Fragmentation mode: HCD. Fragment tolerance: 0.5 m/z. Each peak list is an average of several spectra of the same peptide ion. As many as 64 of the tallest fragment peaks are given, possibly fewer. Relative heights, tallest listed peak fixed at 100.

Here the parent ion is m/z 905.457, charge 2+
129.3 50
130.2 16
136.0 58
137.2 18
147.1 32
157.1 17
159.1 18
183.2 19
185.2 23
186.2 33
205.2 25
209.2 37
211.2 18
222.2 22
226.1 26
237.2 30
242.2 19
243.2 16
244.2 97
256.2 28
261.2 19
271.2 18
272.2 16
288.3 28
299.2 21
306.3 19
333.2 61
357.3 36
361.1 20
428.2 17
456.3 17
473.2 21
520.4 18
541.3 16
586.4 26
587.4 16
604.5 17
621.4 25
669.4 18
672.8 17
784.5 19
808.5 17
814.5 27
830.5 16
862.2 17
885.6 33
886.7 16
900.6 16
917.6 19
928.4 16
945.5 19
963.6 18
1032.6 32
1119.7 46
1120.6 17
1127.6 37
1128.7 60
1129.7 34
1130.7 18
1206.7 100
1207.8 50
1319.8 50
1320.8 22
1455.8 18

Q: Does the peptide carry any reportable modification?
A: No.

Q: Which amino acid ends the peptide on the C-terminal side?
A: That is lysine (K).

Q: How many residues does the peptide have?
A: 16 residues in total.

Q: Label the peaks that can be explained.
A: 147.1 is y1 +K, 244.2 is y2 +P, 357.3 is y3 +L, 520.4 is y4 +Y, 621.4 is y5 +T, 784.5 is y6 +Y, 885.6 is y7 +T, 1032.6 is y8 +F, 1119.7 is y9 +S, 1206.7 is y10 +S, 1319.8 is y11 +L, 862.2 is y15^2, 159.1 is b2 +SA, 306.3 is b3 +F, 226.1 is y2-H2O, 288.3 is b3-H2O, 473.2 is b5-H2O, 586.4 is b6-H2O, 136.0 is immonium Y, 886.7 is y7 13C, 1120.6 is y9 13C, 1207.8 is y10 13C, 1320.8 is y11 13C

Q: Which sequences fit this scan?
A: SAFGQLSSFTYTYLPK (confident)

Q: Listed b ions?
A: b2 and b3.

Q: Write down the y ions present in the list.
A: y1, y2, y3, y4, y5, y6, y7, y8, y9, y10, y11 and y15.